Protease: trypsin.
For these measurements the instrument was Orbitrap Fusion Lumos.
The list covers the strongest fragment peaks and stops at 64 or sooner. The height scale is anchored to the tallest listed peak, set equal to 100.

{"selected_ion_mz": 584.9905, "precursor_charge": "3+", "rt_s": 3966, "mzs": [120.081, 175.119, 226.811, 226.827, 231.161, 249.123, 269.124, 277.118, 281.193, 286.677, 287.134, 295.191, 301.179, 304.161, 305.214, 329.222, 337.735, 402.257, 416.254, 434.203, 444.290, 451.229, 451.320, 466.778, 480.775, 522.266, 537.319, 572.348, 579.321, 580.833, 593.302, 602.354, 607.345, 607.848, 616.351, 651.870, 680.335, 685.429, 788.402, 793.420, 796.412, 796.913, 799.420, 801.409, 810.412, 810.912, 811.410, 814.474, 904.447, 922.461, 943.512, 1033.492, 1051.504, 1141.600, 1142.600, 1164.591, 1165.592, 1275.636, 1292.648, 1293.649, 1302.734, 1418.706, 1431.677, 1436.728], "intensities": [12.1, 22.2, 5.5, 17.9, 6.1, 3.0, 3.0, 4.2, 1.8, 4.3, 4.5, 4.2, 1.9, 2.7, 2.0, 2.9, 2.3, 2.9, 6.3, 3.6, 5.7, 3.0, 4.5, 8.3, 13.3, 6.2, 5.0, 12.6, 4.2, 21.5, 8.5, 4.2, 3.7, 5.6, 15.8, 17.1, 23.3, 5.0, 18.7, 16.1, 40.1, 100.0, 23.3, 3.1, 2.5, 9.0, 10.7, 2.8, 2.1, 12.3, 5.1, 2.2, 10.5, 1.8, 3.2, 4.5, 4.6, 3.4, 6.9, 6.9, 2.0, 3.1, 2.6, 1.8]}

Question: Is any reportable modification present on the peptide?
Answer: Yes - a TMTpro tag on the N-terminus.

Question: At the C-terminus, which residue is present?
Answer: R = arginine.

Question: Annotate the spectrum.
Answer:
- y1 +R, 175.119
- y2 +E, 304.161
- y3 +F, 451.229
- y4 +A, 522.266
- y5 +A, 593.302
- y6 +S, 680.335
- y7 +I, 793.420
- y8 +E, 922.461
- y9 +E, 1051.504
- y10 +I, 1164.591
- y11 +Q, 1292.648
- b1++ +(tmtpro)-R, 231.161
- b2++ +Q, 295.191
- b4++ +IE, 416.254
- b5++ +E, 480.775
- b6++ +I, 537.319
- b7++ +S, 580.833
- b8++ +A, 616.351
- b9 +A, 1302.734
- b9++, 651.870
- y2-NH3, 287.134
- y3-NH3, 434.203
- y8-H2O, 904.447
- y9-H2O, 1033.492
- b2-NH3, 572.348
- b2-NH3++, 286.677
- b3-NH3, 685.429
- b4-NH3, 814.474
- b5-NH3, 943.512
- b8-H2O++, 607.345
- int. FE-CO, 249.123
- int. FE, 277.118
- imm. F, 120.081
- tag ion, 305.214
- y10 iso1, 1165.592
- y11 iso1, 1293.649

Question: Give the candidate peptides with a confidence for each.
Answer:
* (tmtpro)-RQIEEISAAFER: 0.99